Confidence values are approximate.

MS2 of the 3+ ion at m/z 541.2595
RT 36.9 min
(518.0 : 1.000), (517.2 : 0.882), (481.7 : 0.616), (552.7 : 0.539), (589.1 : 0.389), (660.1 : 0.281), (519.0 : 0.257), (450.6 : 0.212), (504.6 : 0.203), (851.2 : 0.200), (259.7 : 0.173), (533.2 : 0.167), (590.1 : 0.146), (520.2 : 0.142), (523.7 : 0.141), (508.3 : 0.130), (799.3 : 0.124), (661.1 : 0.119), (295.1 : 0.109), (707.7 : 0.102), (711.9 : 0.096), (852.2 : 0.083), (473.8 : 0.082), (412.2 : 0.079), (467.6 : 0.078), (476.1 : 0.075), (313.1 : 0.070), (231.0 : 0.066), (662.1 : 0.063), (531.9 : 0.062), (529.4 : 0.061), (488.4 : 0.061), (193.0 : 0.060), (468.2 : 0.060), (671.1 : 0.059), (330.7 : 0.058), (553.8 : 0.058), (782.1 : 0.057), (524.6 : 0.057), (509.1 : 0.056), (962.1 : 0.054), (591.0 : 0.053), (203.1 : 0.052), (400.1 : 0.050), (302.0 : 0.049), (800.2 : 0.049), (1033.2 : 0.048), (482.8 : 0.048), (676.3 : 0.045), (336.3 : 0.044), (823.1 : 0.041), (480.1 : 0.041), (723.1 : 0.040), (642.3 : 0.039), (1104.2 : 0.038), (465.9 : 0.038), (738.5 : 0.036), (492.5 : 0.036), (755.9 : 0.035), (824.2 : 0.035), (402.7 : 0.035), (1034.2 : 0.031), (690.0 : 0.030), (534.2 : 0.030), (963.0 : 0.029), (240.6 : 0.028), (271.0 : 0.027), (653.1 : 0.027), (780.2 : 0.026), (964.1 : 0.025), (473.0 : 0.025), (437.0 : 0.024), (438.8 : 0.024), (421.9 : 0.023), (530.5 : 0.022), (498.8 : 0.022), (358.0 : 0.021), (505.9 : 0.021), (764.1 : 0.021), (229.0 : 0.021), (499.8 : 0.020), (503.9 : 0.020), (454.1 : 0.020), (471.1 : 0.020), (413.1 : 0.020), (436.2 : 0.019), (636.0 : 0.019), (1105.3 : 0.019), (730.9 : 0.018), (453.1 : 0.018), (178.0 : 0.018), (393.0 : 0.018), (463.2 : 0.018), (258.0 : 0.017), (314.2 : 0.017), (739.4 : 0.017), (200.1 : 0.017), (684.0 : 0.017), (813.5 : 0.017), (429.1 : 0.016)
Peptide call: AQASALEQYAAPNC[+57.0215]K - 99%
Mods: carbamidomethylation on C14; Intensity explained: 58%
Peaks accounted for: 259.7 [y4²⁺]; 271.0 [b3]; 295.1 [y5²⁺]; 358.0 [b4]; 476.1 [y8²⁺]; 481.7 [b9²⁺]; 508.3 [b10-H2O²⁺]; 517.2 [b10²⁺]; 518.0 [y4]; 519.0 [y4+i]; 552.7 [b11²⁺]; 589.1 [y5]; 590.1 [y5+i]; 660.1 [y6]; 661.1 [y6+i]; 671.1 [b7]; 676.3 [y12²⁺]; 711.9 [y13²⁺]; 799.3 [b8]; 800.2 [b8+i]; 823.1 [y7]; 1033.2 [b10]; 1034.2 [b10+i]

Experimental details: Peptides were generated by digestion with trypsin. The experiment used CID for fragmentation. Fragments were measured at unit resolution, so match them within 0.5 m/z.